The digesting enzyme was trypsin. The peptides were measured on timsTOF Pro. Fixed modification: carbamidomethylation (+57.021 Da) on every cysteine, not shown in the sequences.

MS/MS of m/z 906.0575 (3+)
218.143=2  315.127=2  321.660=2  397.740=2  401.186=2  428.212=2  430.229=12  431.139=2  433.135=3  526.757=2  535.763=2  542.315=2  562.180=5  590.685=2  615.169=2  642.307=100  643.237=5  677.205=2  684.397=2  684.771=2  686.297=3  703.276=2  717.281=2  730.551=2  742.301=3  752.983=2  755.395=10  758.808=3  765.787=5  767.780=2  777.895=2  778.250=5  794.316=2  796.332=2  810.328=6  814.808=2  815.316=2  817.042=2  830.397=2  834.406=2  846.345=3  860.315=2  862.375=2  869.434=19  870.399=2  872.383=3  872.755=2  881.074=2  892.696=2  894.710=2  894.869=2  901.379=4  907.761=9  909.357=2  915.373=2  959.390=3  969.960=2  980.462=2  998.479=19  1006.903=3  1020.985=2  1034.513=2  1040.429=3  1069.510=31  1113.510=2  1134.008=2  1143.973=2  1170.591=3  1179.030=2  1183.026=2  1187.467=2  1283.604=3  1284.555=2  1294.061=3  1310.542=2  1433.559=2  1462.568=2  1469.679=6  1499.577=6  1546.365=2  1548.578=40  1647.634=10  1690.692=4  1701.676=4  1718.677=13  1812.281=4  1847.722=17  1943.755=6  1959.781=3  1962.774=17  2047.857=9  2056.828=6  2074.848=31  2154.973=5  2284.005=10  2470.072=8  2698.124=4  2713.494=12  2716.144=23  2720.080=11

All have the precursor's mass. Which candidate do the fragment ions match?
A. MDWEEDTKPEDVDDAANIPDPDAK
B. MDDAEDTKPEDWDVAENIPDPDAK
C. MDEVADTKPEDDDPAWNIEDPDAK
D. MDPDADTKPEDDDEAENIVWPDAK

Select B (MDDAEDTKPEDWDVAENIPDPDAK).

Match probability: 99%
Matched peaks:
mz,ion
430.229,y4
642.307,y6
321.660,y6^2
755.395,y7
869.434,y8
998.479,y9
1069.510,y10
1283.604,y12
1469.679,y13
969.960,y17^2
2154.973,y19
2284.005,y20
2470.072,y22
862.375,y23^3
433.135,b4
562.180,b5
677.205,b6
778.250,b7
1433.559,b12
717.281,b12^2
1548.578,b13
1647.634,b14
1718.677,b15
1847.722,b16
2074.848,b18
1143.973,b20^2
980.462,y9-18
526.757,y10-17^2
1134.008,y20-17^2
1284.555,y23-17^2
765.787,b13-18^2
815.316,b14-18^2
1701.676,b15-17
915.373,b16-18^2
1943.755,b17-18
2056.828,b18-18
1690.692,a15
2716.144,parent
315.127,internal AEN
428.212,internal AENI
431.139,internal DDAE
643.237,internal PEDWD
742.301,internal PEDWDV